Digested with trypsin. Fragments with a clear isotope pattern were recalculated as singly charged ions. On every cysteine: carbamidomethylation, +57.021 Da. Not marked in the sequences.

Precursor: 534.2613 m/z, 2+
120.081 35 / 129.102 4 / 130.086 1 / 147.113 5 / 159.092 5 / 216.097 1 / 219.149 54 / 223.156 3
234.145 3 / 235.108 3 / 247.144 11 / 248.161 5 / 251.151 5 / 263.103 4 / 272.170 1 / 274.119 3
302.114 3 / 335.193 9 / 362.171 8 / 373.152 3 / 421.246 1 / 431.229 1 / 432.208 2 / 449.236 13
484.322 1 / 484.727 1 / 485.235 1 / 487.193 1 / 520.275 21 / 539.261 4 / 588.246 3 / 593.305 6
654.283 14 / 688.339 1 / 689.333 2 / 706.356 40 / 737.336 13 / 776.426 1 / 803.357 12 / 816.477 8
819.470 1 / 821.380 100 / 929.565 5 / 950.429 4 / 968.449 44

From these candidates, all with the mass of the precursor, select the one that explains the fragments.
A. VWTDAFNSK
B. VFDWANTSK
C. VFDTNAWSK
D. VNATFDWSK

B

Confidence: confident
Matched peaks:
y7: 821.380
a2: 219.149
y8: 968.449
y6: 706.356
immonium F: 120.081
y5: 520.275
y4: 449.236
b2: 247.144
y3: 335.193
b3: 362.171
y1: 147.113
immonium W: 159.092
internal FD: 263.103
y1-H2O: 129.102
y2: 234.145
internal DW-CO: 274.119
internal FD-CO: 235.108
internal DW: 302.114
internal DWA: 373.152
y6-NH3: 689.333
y4-NH3: 432.208
y1-NH3: 130.086
internal DWAN: 487.193
y8^2: 484.727
y6-H2O: 688.339
internal NT: 216.097
y4-H2O: 431.229